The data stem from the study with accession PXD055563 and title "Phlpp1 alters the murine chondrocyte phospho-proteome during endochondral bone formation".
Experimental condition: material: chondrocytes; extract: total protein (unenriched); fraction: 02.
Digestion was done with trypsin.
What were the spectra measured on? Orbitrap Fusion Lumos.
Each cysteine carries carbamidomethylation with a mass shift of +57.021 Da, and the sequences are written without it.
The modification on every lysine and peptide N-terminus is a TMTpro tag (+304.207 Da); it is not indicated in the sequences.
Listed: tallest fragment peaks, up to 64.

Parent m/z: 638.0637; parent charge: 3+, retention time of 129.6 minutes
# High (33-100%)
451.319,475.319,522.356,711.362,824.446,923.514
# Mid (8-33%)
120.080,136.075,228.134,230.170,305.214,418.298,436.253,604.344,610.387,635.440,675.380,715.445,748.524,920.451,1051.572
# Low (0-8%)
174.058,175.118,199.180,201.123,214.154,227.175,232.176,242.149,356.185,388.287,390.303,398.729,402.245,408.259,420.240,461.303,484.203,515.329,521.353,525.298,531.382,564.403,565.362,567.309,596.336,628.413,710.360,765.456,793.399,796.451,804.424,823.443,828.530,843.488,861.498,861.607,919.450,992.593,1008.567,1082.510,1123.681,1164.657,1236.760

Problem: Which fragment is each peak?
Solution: 136.08 is immonium Y, 199.18 is internal LL-CO, 214.15 is internal QL-CO, 227.18 is internal LL, 228.13 is internal VQ, 242.15 is internal QL, 305.21 is tag ion, 451.32 is y1, 522.36 is y2, 525.30 is b2, 596.34 is b3, 635.44 is y3, 711.36 is b4, 748.52 is y4, 796.45 is a5, 824.45 is b5, 861.61 is y5, 923.51 is b6, 1051.57 is b7, 1164.66 is b8

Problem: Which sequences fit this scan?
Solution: GYADIVQLLLAK, almost certain

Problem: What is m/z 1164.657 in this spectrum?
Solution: m/z 1164.657 is labelled b8, which refers to the first 8 residues (GYADIVQL), charge 1+.

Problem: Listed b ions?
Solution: b2, b3, b4, b5, b6, b7 and b8.

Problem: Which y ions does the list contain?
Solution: y1, y2, y3, y4 and y5.

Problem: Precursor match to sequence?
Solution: The expected m/z is 638.0636, making the error +0.1 ppm.